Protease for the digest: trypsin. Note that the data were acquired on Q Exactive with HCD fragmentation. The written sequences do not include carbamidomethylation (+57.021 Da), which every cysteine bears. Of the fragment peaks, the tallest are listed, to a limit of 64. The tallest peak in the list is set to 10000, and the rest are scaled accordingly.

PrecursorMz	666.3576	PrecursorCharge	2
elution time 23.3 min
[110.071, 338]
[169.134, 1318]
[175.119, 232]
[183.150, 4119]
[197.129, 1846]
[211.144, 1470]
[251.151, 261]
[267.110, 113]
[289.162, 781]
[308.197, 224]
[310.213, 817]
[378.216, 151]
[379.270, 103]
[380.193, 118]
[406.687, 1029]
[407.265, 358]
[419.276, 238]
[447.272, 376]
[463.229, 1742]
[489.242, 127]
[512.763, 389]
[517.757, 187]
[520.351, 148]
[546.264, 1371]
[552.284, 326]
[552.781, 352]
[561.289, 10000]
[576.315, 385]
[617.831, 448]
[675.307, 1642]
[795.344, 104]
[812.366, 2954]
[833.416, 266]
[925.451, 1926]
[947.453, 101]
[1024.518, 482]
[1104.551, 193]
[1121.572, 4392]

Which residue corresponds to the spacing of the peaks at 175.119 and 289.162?
They sit 114.043 apart, and that matches asparagine (N) (residue mass 114.043).

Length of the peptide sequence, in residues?
Residue count: 12.

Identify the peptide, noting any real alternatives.
PIPVLHEGAENR, probability 99%

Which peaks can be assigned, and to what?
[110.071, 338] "H immonium"
[169.134, 1318] "int PV-CO"
[175.119, 232] "y1"
[183.150, 4119] "a2"
[197.129, 1846] "int PV"
[211.144, 1470] "b2"
[251.151, 261] "int LH"
[267.110, 113] "int HE"
[289.162, 781] "y2"
[308.197, 224] "b3"
[310.213, 817] "int IPV"
[378.216, 151] "?"
[379.270, 103] "a4"
[380.193, 118] "int LHE"
[406.687, 1029] "y7²⁺"
[407.265, 358] "b4"
[419.276, 238] "?"
[447.272, 376] "int PVLH"
[463.229, 1742] "y8²⁺"
[489.242, 127] "y4"
[512.763, 389] "y9²⁺"
[517.757, 187] "?"
[520.351, 148] "b5"
[546.264, 1371] "y5"
[552.284, 326] "y10-H2O²⁺"
[552.781, 352] "y10-NH3²⁺"
[561.289, 10000] "y10²⁺"
[576.315, 385] "int PVLHE"
[617.831, 448] "y11²⁺"
[675.307, 1642] "y6"
[795.344, 104] "y7-NH3"
[812.366, 2954] "y7"
[833.416, 266] "?"
[925.451, 1926] "y8"
[947.453, 101] "?"
[1024.518, 482] "y9"
[1104.551, 193] "y10-NH3"
[1121.572, 4392] "y10"

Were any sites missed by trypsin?
Count: 0.

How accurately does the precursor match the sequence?
The theoretical m/z is 666.3570, which gives an error of +1.0 ppm.

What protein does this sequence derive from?
BAG family molecular chaperone regulator 3 (BAG3, O95817), residues 95 to 106.

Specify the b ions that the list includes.
b2, b3, b4 and b5.